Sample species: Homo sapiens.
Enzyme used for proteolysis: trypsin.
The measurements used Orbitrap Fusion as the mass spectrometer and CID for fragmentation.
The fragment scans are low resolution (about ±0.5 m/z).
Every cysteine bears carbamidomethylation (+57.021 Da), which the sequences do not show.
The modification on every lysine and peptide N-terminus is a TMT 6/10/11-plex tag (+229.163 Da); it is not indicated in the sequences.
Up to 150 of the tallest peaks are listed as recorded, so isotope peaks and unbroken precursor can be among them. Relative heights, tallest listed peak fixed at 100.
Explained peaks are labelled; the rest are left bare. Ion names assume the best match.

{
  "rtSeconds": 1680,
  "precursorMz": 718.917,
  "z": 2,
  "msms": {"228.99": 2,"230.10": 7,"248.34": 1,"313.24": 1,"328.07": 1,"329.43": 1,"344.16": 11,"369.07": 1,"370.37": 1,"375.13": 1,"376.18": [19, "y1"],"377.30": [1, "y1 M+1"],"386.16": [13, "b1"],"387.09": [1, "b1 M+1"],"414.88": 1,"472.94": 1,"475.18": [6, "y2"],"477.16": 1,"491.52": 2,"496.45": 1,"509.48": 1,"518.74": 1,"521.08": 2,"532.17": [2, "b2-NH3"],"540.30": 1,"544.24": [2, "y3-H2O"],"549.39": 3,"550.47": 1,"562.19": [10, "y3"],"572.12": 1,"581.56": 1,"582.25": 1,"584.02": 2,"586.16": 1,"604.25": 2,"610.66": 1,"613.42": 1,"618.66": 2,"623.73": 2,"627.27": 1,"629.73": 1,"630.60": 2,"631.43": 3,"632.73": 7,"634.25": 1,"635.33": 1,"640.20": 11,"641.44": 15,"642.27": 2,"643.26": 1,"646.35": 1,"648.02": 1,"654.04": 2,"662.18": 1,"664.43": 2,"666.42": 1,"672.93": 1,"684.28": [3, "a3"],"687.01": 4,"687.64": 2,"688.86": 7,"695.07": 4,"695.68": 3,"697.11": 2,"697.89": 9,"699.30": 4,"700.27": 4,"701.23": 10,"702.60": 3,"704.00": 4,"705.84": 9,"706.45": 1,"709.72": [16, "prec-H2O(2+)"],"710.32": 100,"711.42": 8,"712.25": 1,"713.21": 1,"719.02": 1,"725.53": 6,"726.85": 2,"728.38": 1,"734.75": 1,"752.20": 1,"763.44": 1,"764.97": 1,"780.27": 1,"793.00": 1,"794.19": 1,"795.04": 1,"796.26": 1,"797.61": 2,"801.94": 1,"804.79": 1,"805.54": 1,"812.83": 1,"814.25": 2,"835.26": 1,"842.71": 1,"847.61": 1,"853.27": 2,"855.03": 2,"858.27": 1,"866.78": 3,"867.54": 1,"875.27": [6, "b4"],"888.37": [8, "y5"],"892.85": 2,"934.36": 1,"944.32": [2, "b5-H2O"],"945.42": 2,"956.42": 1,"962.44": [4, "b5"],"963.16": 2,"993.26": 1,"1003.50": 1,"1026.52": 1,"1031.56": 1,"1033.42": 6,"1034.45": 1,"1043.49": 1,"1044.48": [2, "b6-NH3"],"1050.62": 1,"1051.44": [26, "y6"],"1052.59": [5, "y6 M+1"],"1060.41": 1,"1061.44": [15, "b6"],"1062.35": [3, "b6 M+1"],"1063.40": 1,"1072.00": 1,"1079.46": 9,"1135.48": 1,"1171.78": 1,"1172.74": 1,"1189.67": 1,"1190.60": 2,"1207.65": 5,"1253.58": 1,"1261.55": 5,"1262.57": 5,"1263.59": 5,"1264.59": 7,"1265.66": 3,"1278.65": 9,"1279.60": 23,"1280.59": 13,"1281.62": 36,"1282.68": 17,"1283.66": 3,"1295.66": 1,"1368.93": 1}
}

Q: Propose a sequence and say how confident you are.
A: RYYYSVK, 99%

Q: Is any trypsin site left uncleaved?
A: The missed-cleavage count is 1, with no cut after R1.

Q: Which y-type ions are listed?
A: y1, y2, y3, y5 and y6.